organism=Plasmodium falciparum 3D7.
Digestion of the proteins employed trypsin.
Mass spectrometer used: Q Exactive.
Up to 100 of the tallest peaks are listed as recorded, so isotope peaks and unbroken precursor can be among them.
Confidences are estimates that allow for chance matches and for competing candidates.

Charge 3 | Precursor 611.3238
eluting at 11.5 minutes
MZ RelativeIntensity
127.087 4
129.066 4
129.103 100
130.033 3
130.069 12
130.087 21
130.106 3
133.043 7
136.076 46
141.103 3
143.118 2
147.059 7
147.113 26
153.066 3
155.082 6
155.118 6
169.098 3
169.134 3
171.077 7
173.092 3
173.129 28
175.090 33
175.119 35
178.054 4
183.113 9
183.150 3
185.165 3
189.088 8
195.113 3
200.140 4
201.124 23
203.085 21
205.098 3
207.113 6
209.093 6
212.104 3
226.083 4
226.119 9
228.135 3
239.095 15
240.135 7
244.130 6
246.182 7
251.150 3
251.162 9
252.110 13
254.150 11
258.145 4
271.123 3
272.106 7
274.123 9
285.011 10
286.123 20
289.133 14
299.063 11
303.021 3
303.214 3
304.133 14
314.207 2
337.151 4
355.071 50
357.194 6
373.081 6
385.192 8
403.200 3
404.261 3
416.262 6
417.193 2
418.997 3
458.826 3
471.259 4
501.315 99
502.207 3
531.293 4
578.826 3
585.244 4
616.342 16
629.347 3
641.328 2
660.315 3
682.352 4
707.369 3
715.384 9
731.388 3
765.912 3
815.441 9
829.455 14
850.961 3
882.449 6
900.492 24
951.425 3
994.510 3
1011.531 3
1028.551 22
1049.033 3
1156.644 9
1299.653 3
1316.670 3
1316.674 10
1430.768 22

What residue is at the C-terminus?
Arginine [R].

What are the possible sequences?
MATVIC(+57.02)KQANVDPTKR (confidence 0.99)

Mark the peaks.
133.043 = imm. C(cam); 175.090 = a2; 175.119 = y1; 203.085 = b2; 251.162 = y4(2+); 286.123 = b3-18; 303.214 = y2; 304.133 = b3; 314.207 = internal-TVI; 385.192 = b4-18; 403.200 = b4; 404.261 = y3; 417.193 = internal-C(+57.02)KQ; 501.315 = y4; 578.826 = y10(2+); 616.342 = y5; 715.384 = y12(2+); 815.441 = y14(2+); 829.455 = y7; 850.961 = y15(2+); 900.492 = y8; 1011.531 = y9-17; 1028.551 = y9; 1156.644 = y10; 1299.653 = y11-17; 1316.674 = y11

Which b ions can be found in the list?
b2, b3 and b4.

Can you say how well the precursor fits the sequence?
The m/z calculates to 611.3221, so the error is +2.8 ppm.

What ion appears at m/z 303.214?
Identity of m/z 303.214: y2 - the last 2 residues (KR), charge 1+.

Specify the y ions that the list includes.
y1, y2, y3, y4, y5, y7, y8, y9, y10, y11, y12, y14 and y15.